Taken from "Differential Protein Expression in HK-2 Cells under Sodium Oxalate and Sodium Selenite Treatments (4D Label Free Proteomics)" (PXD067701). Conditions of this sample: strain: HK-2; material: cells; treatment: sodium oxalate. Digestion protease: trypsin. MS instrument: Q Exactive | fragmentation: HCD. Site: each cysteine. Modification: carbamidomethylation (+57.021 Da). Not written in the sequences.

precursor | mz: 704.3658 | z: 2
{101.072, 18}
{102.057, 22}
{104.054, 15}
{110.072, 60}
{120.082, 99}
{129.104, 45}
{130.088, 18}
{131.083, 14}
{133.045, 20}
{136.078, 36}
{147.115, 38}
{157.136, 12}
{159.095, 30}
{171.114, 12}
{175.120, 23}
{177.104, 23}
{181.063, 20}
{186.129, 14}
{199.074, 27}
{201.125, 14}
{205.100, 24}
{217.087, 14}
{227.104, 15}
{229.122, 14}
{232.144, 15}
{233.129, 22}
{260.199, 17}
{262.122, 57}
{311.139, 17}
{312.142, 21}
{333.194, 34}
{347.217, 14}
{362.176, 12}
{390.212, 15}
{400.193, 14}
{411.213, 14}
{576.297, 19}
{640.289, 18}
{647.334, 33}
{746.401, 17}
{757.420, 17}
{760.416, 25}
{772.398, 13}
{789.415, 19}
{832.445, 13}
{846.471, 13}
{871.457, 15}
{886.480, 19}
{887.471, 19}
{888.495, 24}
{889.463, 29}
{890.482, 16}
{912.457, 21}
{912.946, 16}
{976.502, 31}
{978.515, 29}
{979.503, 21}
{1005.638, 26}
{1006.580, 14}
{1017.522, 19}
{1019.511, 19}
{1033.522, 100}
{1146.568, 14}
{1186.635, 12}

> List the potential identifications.
  GGFLGSELACALGR | firm, 99%

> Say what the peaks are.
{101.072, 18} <?>
{102.057, 22} <immonium E>
{104.054, 15} <?>
{110.072, 60} <?>
{120.082, 99} <immonium F>
{129.104, 45} <?>
{130.088, 18} <?>
{131.083, 14} <?>
{133.045, 20} <immonium C(cam)>
{136.078, 36} <?>
{147.115, 38} <?>
{157.136, 12} <?>
{159.095, 30} <?>
{171.114, 12} <?>
{175.120, 23} <y1+>
{177.104, 23} <?>
{181.063, 20} <?>
{186.129, 14} <?>
{199.074, 27} <?>
{201.125, 14} <?>
{205.100, 24} <?>
{217.087, 14} <?>
{227.104, 15} <?>
{229.122, 14} <?>
{232.144, 15} <y2+>
{233.129, 22} <?>
{260.199, 17} <?>
{262.122, 57} <b3+>
{311.139, 17} <?>
{312.142, 21} <?>
{333.194, 34} <?>
{347.217, 14} <?>
{362.176, 12} <?>
{390.212, 15} <?>
{400.193, 14} <?>
{411.213, 14} <?>
{576.297, 19} <y5+>
{640.289, 18} <?>
{647.334, 33} <y6+>
{746.401, 17} <?>
{757.420, 17} <?>
{760.416, 25} <y7+>
{772.398, 13} <?>
{789.415, 19} <?>
{832.445, 13} <?>
{846.471, 13} <?>
{871.457, 15} <y8-H2O+>
{886.480, 19} <?>
{887.471, 19} <?>
{888.495, 24} <?>
{889.463, 29} <y8+>
{890.482, 16} <?>
{912.457, 21} <?>
{912.946, 16} <?>
{976.502, 31} <y9+>
{978.515, 29} <?>
{979.503, 21} <?>
{1005.638, 26} <?>
{1006.580, 14} <?>
{1017.522, 19} <?>
{1019.511, 19} <?>
{1033.522, 100} <y10+>
{1146.568, 14} <?>
{1186.635, 12} <?>

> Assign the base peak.
What appears at m/z 1033.522 is y10+, namely the last 10 residues (GSELACALGR), charge 1+.

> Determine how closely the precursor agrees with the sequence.
Against the calculated m/z of 704.3561, the error is +13.8 ppm.